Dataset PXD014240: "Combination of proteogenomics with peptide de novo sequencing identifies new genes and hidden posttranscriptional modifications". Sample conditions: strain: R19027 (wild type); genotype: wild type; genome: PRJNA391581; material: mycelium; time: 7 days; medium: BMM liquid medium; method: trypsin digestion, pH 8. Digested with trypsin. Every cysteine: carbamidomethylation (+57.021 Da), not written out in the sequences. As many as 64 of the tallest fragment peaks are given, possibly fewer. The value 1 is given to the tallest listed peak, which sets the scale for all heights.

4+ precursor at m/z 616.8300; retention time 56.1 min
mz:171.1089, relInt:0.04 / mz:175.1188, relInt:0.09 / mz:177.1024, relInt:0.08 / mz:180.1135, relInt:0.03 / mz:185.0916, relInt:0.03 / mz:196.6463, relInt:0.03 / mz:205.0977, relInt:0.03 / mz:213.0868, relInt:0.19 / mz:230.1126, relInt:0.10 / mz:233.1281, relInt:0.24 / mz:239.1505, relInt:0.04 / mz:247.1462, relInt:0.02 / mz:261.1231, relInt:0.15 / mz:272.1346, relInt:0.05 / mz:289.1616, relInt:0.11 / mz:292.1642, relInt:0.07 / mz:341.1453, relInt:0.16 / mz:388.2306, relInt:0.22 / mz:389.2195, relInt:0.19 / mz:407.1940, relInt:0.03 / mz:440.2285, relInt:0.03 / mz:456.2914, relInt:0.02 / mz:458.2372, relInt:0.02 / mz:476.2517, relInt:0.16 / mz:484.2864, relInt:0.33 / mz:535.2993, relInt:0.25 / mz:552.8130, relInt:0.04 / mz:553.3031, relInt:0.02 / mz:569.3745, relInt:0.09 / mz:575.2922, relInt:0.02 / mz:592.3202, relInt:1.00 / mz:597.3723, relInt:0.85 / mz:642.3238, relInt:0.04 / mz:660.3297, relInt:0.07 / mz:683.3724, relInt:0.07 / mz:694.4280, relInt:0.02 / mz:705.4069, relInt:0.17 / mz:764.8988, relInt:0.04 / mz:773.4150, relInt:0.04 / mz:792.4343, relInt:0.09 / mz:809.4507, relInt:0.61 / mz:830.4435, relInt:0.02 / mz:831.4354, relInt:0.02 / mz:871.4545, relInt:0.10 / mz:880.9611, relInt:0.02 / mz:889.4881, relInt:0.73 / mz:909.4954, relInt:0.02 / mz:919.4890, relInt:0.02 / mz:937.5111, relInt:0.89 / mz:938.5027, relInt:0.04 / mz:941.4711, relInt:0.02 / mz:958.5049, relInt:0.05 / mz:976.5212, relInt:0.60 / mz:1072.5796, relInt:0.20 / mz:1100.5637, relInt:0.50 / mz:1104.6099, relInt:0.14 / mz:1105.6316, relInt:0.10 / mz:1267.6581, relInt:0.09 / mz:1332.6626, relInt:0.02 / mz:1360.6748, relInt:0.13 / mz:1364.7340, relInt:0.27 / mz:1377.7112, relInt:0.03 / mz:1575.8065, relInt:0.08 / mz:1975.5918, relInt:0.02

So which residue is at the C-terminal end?
The residue is arginine (R).

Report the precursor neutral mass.
2463.291 Da. Working: subtract the proton mass 1.00728 from the m/z, then multiply by 4.

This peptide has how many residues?
Residue count: 21.

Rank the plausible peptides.
#1 VRVELPDQYPYKSPSIGFVNR	high, 99%

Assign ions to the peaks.
y1 (175.1188) | y2 (289.1616) | y3 (388.2306) | y4 (535.2993) | y5 (592.3202) | y6 (705.4069) | y7 (792.4343) | y8 (889.4881) | y9 (976.5212) | y10 (1104.6099) | y10^2+ (552.8130) | y12 (1364.7340) | b4 (484.2864) | b5 (597.3723) | b6 (694.4280) | b7 (809.4507) | b8 (937.5111) | b9 (1100.5637) | b11 (1360.6748) | b13 (1575.8065) | y2-17 (272.1346) | y5-17 (575.2922) | y9-18 (958.5049) | b2-17 (239.1505) | b8-18 (919.4890) | b15-18^2+ (871.4545) | a4 (456.2914) | a5 (569.3745) | a9 (1072.5796) | internal-GF-28 (177.1024) | internal-SP (185.0916) | internal-GF (205.0977) | internal-PD (213.0868) | internal-YP-28 (233.1281) | internal-FV (247.1462) | internal-YP (261.1231) | internal-YK (292.1642) | internal-PDQ (341.1453) | internal-PYK (389.2195) | internal-PYKS (476.2517) | internal-PYKSPS (660.3297)

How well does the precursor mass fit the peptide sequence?
Expected m/z 616.8300; deviation -0.1 ppm.

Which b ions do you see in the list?
b4, b5, b6, b7, b8, b9, b11 and b13.

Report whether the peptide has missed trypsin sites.
2 missed, following R2 and K12.